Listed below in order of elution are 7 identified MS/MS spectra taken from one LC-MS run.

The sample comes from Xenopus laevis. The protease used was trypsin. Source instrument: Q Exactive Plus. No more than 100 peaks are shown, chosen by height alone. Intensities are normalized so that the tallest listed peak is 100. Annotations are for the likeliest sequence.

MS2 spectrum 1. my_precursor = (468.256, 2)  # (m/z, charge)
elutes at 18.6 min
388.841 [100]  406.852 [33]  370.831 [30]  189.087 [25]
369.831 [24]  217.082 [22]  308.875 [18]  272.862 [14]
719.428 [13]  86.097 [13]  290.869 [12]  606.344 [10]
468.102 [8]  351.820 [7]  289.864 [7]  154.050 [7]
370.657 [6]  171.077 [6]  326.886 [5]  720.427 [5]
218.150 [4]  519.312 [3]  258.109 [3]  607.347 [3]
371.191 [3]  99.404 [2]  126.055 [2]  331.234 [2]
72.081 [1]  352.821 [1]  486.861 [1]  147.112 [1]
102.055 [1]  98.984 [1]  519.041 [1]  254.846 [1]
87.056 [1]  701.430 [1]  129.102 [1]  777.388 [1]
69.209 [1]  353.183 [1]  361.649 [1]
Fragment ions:
147.112 y1
218.150 y2
331.234 y3
519.312 y5
606.344 y6
719.428 y7
217.082 b2
129.102 y1-H2O
189.087 a2
86.097 immonium L/I
102.055 immonium E
607.347 y6 M+1
720.427 y7 M+1
Proposed sequence: SELSSTLAK
Conf.: very strong
Theoretical neutral mass: 934.4971 Da; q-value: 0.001; Precursor neutral mass: 934.497 Da

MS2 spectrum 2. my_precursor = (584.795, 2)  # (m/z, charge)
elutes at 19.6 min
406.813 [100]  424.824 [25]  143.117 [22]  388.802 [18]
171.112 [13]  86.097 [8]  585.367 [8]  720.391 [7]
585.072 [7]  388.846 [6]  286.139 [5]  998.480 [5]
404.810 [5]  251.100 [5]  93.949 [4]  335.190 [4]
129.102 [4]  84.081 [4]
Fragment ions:
335.190 y3
720.391 y7
998.480 y9
171.112 b2
286.139 b3
129.102 y1-H2O
143.117 a2
84.081 immonium K-NH3
86.097 immonium L/I
Proposed sequence: VADYSGQITSK
Conf.: strong
Theoretical neutral mass: 1167.5772 Da; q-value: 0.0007; Precursor neutral mass: 1167.575 Da

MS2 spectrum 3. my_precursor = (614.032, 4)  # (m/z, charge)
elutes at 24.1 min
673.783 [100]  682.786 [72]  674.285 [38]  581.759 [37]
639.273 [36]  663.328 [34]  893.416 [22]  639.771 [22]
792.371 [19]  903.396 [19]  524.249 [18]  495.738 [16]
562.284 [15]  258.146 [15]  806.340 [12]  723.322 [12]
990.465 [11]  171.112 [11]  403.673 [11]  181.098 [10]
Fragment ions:
562.284 y5
663.328 y6
792.371 y7
893.416 y8
990.465 y9
495.738 y9++
806.340 b7
403.673 b7++
524.249 b9++
581.759 b10++
639.273 b11++
682.786 b12++
258.146 y2-NH3
673.783 b12-H2O++
723.322 b13-H2O++
639.771 b11++ M+1
674.285 b12-H2O++ M+1
Proposed sequence: DSHVTEHLQDDSVPTETSAEQK
Conf.: strong
Theoretical neutral mass: 2452.0990 Da; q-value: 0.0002; Precursor neutral mass: 2452.099 Da

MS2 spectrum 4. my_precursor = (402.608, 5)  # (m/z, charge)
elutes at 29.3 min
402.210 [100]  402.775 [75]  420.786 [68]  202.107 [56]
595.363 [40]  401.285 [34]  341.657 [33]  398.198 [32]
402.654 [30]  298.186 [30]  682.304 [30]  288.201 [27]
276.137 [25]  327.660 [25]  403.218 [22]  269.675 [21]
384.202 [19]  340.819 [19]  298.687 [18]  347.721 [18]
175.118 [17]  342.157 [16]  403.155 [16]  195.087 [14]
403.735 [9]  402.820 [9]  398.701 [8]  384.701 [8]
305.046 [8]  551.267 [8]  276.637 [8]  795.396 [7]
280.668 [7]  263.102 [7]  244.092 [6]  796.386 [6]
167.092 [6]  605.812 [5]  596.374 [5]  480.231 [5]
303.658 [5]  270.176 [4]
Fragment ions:
175.118 y1
288.201 y2
269.675 y4++
595.363 y5
298.186 y5++
347.721 y6++
551.267 b4
276.137 b4++
682.304 b5
341.657 b5++
795.396 b6
398.198 b6++
167.092 int. GH-CO
195.087 int. GH
244.092 int. DQ
270.176 y4++ M+1
276.637 b4++ M+1
298.687 y5++ M+1
342.157 b5++ M+1
398.701 b6++ M+1
Proposed sequence: HREQMIYNDQVGHLLR
Conf.: very strong
Theoretical neutral mass: 2008.0061 Da; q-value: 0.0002; Precursor neutral mass: 2008.004 Da

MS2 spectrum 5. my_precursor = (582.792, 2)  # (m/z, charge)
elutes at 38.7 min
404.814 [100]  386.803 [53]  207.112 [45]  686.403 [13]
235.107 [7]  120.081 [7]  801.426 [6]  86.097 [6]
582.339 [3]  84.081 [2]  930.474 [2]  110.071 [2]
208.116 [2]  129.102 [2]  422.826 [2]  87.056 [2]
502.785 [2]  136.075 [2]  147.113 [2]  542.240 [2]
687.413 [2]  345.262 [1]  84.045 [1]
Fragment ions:
147.113 y1
686.403 y6
801.426 y7
930.474 y8
235.107 b2
129.102 y1-H2O
207.112 a2
84.045 immonium E-H2O
84.081 immonium K-NH3
86.097 immonium L/I
120.081 immonium F
208.116 a2 M+1
687.413 y6 M+1
Proposed sequence: SFEDPTVELK
Conf.: strong
Theoretical neutral mass: 1163.5710 Da; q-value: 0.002; Precursor neutral mass: 1163.569 Da

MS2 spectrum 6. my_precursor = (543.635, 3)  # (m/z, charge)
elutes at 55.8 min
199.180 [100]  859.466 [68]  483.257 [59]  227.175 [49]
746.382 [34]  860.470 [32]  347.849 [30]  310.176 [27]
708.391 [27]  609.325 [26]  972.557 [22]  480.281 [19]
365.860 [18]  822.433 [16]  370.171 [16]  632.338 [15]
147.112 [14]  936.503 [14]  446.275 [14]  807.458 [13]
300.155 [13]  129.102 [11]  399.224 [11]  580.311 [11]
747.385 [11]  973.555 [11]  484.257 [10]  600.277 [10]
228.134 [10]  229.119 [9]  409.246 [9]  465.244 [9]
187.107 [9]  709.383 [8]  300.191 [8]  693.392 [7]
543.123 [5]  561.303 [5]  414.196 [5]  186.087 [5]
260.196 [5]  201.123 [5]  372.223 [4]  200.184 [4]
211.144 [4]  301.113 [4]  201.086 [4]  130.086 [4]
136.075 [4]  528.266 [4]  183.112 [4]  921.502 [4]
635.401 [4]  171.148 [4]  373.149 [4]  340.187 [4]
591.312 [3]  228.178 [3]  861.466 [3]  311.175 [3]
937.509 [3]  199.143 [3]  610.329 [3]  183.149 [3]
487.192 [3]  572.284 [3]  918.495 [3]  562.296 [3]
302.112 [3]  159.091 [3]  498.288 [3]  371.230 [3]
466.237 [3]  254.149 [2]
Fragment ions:
147.112 y1
310.176 y2
409.246 y3
480.281 y4
609.325 y5
708.391 y6
807.458 y7
936.503 y8
211.144 b2
483.257 b5
580.311 b6
693.392 b7
822.433 b8
921.502 b9
129.102 y1-H2O
130.086 y1-NH3
591.312 y5-H2O
918.495 y8-H2O
465.244 b5-H2O
562.296 b6-H2O
183.149 a2
300.155 int. VEA
340.187 int. PLE
370.171 int. PGSQ
399.224 int. VVEA
136.075 immonium Y
484.257 b5 M+1
610.329 y5 M+1
937.509 y8 M+1
Proposed sequence: LPGSQPLEVVEAVYK
Conf.: very strong
Theoretical neutral mass: 1627.8821 Da; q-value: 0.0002; Precursor neutral mass: 1627.883 Da

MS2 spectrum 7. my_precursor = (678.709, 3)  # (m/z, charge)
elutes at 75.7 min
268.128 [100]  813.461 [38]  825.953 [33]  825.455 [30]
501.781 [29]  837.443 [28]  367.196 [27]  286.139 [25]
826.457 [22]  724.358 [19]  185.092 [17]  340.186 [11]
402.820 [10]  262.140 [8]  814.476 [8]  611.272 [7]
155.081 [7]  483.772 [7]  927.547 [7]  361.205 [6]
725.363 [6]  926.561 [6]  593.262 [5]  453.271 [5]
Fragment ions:
262.140 y2
361.205 y3
813.461 y7
926.561 y8
825.455 y15++
185.092 b2
286.139 b3
268.128 b3-H2O
367.196 b4-H2O
340.186 int. PLE
453.271 int. LPLE
611.272 int. PPNSSQ
825.953 y15++ M+1
826.457 y15++ M+2
Proposed sequence: (+42.01)-AATVPPNSSQLLPLELVDK
Conf.: strong
Theoretical neutral mass: 2033.1045 Da; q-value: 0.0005; Precursor neutral mass: 2033.105 Da